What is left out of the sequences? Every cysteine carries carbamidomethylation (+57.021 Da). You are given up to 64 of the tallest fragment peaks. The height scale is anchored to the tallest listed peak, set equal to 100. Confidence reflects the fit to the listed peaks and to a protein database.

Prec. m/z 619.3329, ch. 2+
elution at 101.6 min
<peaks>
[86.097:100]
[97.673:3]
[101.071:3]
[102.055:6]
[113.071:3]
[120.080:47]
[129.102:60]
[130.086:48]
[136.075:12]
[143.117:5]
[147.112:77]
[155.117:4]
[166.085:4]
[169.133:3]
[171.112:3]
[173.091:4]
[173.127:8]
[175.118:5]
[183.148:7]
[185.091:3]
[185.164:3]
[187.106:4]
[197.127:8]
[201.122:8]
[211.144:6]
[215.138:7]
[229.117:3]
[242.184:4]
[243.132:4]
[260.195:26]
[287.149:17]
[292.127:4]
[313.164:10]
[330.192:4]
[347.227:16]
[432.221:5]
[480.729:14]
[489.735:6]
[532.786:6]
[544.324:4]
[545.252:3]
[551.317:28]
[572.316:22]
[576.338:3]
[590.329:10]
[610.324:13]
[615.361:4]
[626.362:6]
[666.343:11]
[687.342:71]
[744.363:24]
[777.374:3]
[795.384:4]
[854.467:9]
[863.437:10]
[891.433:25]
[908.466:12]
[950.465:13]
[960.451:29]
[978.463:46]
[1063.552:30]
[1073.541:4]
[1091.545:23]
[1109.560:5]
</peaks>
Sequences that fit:
  (+26.02)-FRIEDGFSLK [probable, 85%]
PTMs: an acetaldehyde adduct on the N-terminus; Theoretical neutral mass: 1236.6503 Da; Precursor error: +0.8 ppm; Intensity explained: 85%; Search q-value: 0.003; Neutral mass: 1236.651 Da; Order not fixed by the main ion series: none
What each peak is: 86.097 (imm(L/I)) | 102.055 (imm(E)) | 120.080 (imm(F)) | 129.102 (y1-H2O) | 130.086 (y1-NH3) | 147.112 (y1) | 173.127 (internal SL-CO) | 201.122 (internal SL) | 215.138 (internal IE-CO) | 242.184 (y2-H2O) | 243.132 (internal IE) | 260.195 (y2) | 292.127 (internal GFS) | 313.164 (b2-NH3) | 330.192 (b2) | 347.227 (y3) | 480.729 (b8-H2O++) | 489.735 (b8++) | 532.786 (y9++) | 544.324 (a4) | 551.317 (y5) | 572.316 (b4) | 610.324 (prec-H2O++) | 666.343 (y6) | 687.342 (b5) | 744.363 (b6) | 777.374 (y7-H2O) | 795.384 (y7) | 863.437 (a7) | 891.433 (b7) | 908.466 (y8) | 950.465 (a8) | 960.451 (b8-H2O) | 978.463 (b8) | 1063.552 (a9) | 1073.541 (b9-H2O) | 1091.545 (b9)

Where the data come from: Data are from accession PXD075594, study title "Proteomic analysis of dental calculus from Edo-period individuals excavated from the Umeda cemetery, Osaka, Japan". Source organism: Homo sapiens. Sample details: material: dental calculus (archaeological). Proteolysis: trypsin. Mass spectrometer: Q Exactive Plus. Fragmentation method: HCD.